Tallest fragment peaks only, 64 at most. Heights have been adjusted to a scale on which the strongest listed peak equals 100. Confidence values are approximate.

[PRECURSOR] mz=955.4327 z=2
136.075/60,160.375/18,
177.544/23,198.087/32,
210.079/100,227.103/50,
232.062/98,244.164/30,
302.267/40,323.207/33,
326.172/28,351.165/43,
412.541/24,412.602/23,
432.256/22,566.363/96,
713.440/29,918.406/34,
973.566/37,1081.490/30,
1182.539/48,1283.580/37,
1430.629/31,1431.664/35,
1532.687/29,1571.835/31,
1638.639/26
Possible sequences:
1. ASGYTFTTYWM(diox)HWVK, very low
2. ASGYTFTTYW(diox)MHWVK, very low
Labelled peaks for the first candidate:
136.075/60 <imm Y>,160.375/18 <unassigned>,
177.544/23 <unassigned>,198.087/32 <b3-H2O+>,
210.079/100 <unassigned>,227.103/50 <unassigned>,
232.062/98 <unassigned>,244.164/30 <unassigned>,
302.267/40 <unassigned>,323.207/33 <unassigned>,
326.172/28 <unassigned>,351.165/43 <unassigned>,
412.541/24 <unassigned>,412.602/23 <unassigned>,
432.256/22 <y3+>,566.363/96 <unassigned>,
713.440/29 <unassigned>,918.406/34 <y6+>,
973.566/37 <unassigned>,1081.490/30 <y7+>,
1182.539/48 <y8+>,1283.580/37 <y9+>,
1430.629/31 <y10+>,1431.664/35 <unassigned>,
1532.687/29 <unassigned>,1571.835/31 <unassigned>,
1638.639/26 <unassigned>

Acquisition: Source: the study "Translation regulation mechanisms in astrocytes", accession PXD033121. Species sampled: Mus musculus. Proteolytic enzyme: trypsin. The instrument in this experiment was Q Exactive HF; ions were fragmented by HCD.